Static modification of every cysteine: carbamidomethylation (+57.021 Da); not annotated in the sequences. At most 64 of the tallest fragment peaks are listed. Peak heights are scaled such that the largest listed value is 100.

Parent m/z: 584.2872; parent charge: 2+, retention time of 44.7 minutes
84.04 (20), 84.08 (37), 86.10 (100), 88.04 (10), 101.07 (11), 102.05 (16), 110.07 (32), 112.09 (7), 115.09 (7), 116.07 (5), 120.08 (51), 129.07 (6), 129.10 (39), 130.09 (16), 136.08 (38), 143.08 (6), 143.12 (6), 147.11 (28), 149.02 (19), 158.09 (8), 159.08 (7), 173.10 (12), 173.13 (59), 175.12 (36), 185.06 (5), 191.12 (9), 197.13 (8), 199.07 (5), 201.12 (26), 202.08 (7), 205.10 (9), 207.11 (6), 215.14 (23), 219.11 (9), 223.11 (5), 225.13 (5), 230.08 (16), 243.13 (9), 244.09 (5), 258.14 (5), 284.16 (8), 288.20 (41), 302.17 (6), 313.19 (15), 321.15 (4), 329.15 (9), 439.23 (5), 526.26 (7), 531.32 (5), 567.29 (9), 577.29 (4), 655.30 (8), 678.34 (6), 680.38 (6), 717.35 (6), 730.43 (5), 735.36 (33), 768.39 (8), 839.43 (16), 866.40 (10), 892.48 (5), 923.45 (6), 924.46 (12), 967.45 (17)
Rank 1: SITMGTSSDIR
Confidence in the match: 99%
Mods: none; Calculated mass: 1166.5601 Da; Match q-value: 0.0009; Observed mass: 1166.560 Da; Order not fixed by the main ion series: S1-I2, S7-D9
Marked peaks:
m/z 86.10: imm(L/I)
m/z 88.04: imm(D)
m/z 112.09: imm(R-NH3)
m/z 158.09: y1-NH3+
m/z 173.13: a2+
m/z 175.12: y1+
m/z 201.12: b2+
m/z 284.16: b3-H2O+
m/z 288.20: y2+
m/z 302.17: b3+
m/z 577.29: y5+
m/z 678.34: y6+
m/z 717.35: y7-H2O+
m/z 735.36: y7+
m/z 866.40: y8+
m/z 967.45: y9+

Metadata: Sample: Schistosoma mansoni. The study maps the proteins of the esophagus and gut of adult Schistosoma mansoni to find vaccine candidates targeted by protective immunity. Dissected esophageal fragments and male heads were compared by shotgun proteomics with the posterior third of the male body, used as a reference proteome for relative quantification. Cleaved with trypsin.